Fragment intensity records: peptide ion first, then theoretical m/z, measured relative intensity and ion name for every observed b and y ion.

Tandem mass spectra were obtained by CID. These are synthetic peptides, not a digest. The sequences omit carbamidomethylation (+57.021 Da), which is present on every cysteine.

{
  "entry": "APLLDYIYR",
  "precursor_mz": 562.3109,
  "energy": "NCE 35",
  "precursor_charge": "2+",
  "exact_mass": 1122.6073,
  "data": [[169.097,0.05,"b2"],[175.119,0.02,"y1"],[282.181,0.17,"b3"],[338.182,0.11,"y2"],[395.265,0.17,"b4"],[451.266,0.10,"y3"],[478.266,0.09,"y7(2+)"],[510.292,0.17,"b5"],[526.792,1.00,"y8(2+)"],[614.330,0.30,"y4"],[673.356,0.04,"b6"],[729.357,0.89,"y5"],[786.440,0.06,"b7"],[842.441,0.62,"y6"],[949.503,0.02,"b8"],[955.525,0.39,"y7"],[1052.578,0.02,"y8"]]
}

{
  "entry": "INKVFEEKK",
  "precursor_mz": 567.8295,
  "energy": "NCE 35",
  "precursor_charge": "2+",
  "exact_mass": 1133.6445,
  "data": [[228.134,0.12,"b2"],[275.208,0.27,"y2"],[340.684,0.02,"y5(2+)"],[356.229,0.23,"b3"],[404.250,0.21,"y3"],[454.266,0.44,"y7(2+)"],[455.298,0.44,"b4"],[494.777,0.10,"b8(2+)"],[511.287,0.69,"y8(2+)"],[533.293,0.19,"y4"],[602.366,0.12,"b5"],[680.361,0.90,"y5"],[731.409,0.29,"b6"],[779.430,1.00,"y6"],[860.451,0.56,"b7"],[907.525,0.56,"y7"],[988.546,0.56,"b8"],[1021.568,0.06,"y8"]]
}

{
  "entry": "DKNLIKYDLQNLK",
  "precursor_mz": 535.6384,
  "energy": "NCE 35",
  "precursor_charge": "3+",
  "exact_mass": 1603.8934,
  "data": [[244.129,0.04,"b2"],[358.172,0.03,"b3"],[374.240,0.04,"y3"],[438.253,0.08,"b7(2+)"],[447.240,0.10,"y7(2+)"],[471.256,0.08,"b4"],[495.766,0.41,"b8(2+)"],[502.298,0.10,"y4"],[511.287,0.22,"y8(2+)"],[552.308,0.03,"b9(2+)"],[567.830,0.12,"y9(2+)"],[584.340,0.10,"b5"],[615.382,0.24,"y5"],[616.338,0.11,"b10(2+)"],[624.372,0.24,"y10(2+)"],[673.359,0.11,"b11(2+)"],[681.393,1.00,"y11(2+)"],[712.435,0.09,"b6"],[729.901,0.06,"b12(2+)"],[730.409,0.25,"y6"],[745.440,0.15,"y12(2+)"],[875.499,0.03,"b7"],[893.473,0.21,"y7"],[1021.568,0.04,"y8"]]
}

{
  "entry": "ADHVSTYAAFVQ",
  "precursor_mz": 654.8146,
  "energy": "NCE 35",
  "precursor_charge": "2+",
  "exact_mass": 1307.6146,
  "data": [[246.145,0.24,"y2"],[324.130,0.01,"b3"],[393.213,0.21,"y3"],[423.199,0.04,"b4"],[458.712,0.05,"b9(2+)"],[464.250,0.13,"y4"],[510.231,0.05,"b5"],[532.246,0.54,"b10(2+)"],[535.287,0.10,"y5"],[561.783,0.02,"y10(2+)"],[581.780,0.74,"b11(2+)"],[611.278,0.08,"b6"],[619.296,0.04,"y11(2+)"],[698.351,0.04,"y6"],[774.342,0.14,"b7"],[799.398,0.03,"y7"],[845.379,0.24,"b8"],[886.430,0.03,"y8"],[916.416,0.59,"b9"],[1063.484,0.80,"b10"],[1162.553,1.00,"b11"]]
}

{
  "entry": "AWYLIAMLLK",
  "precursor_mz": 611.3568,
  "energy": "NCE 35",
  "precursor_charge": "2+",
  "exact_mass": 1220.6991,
  "data": [[258.124,0.33,"b2"],[260.197,0.08,"y2"],[288.183,0.01,"y5(2+)"],[373.281,0.11,"y3"],[421.187,0.30,"b3"],[482.799,0.03,"y8(2+)"],[504.321,0.42,"y4"],[534.271,0.29,"b4"],[575.359,0.46,"y5"],[647.355,0.25,"b5"],[688.443,0.52,"y6"],[718.392,0.35,"b6"],[801.527,0.39,"y7"],[849.433,0.11,"b7"],[962.517,0.17,"b8"],[964.590,1.00,"y8"],[1075.601,0.24,"b9"]]
}

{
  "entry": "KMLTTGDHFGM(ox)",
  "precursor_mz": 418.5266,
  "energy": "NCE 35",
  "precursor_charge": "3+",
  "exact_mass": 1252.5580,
  "data": [[166.053,0.16,"y1"],[223.075,0.10,"y2"],[340.129,0.35,"y6(2+)"],[370.143,0.10,"y3"],[373.227,0.06,"b3"],[374.189,0.03,"b7(2+)"],[390.653,0.45,"y7(2+)"],[441.177,0.03,"y8(2+)"],[442.718,0.13,"b8(2+)"],[474.274,0.16,"b4"],[497.719,0.03,"y9(2+)"],[507.202,0.06,"y4"],[516.253,0.16,"b9(2+)"],[544.763,1.00,"b10(2+)"],[563.239,0.39,"y10(2+)"],[575.322,0.13,"b5"],[622.229,0.13,"y5"],[679.250,0.39,"y6"],[780.298,0.03,"y7"]]
}

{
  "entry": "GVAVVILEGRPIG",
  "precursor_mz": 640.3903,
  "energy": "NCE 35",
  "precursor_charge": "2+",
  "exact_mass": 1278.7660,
  "data": [[228.134,0.02,"b3"],[286.176,0.41,"y3"],[327.203,0.04,"b4"],[426.271,0.06,"b5"],[427.758,0.02,"y8(2+)"],[442.277,0.10,"y4"],[497.806,0.24,"b10(2+)"],[499.299,0.38,"y5"],[526.827,0.05,"y10(2+)"],[539.355,0.10,"b6"],[546.332,0.05,"b11(2+)"],[562.345,0.02,"y11(2+)"],[602.874,0.15,"b12(2+)"],[611.880,0.16,"y12(2+)"],[628.341,0.13,"y6"],[652.439,0.08,"b7"],[741.425,0.12,"y7"],[781.482,0.30,"b8"],[838.503,0.09,"b9"],[854.509,0.09,"y8"],[953.578,0.10,"y9"],[994.604,1.00,"b10"],[1052.646,0.01,"y10"]]
}

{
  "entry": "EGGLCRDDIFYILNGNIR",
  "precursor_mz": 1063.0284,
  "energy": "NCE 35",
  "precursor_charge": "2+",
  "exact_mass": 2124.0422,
  "data": [[459.267,0.03,"y4"],[573.310,0.07,"y5"],[669.364,0.04,"y11(2+)"],[673.309,0.05,"b6"],[686.394,0.13,"y6"],[788.336,0.22,"b7"],[799.478,0.13,"y7"],[804.928,0.06,"y13(2+)"],[862.409,0.02,"b15(2+)"],[884.944,0.19,"y14(2+)"],[903.362,0.57,"b8"],[919.431,0.02,"b16(2+)"],[941.486,0.02,"y15(2+)"],[962.542,0.16,"y8"],[969.996,0.06,"y16(2+)"],[975.973,0.01,"b17(2+)"],[998.507,1.00,"y17(2+)"],[1016.447,0.06,"b9"],[1109.610,0.18,"y9"],[1163.515,0.07,"b10"],[1222.694,0.77,"y10"],[1326.578,0.08,"b11"],[1337.721,0.30,"y11"],[1439.662,0.10,"b12"],[1452.748,0.10,"y12"],[1552.746,0.07,"b13"],[1666.789,0.03,"b14"],[1723.811,0.02,"b15"],[1837.854,0.01,"b16"],[1950.938,0.04,"b17"]]
}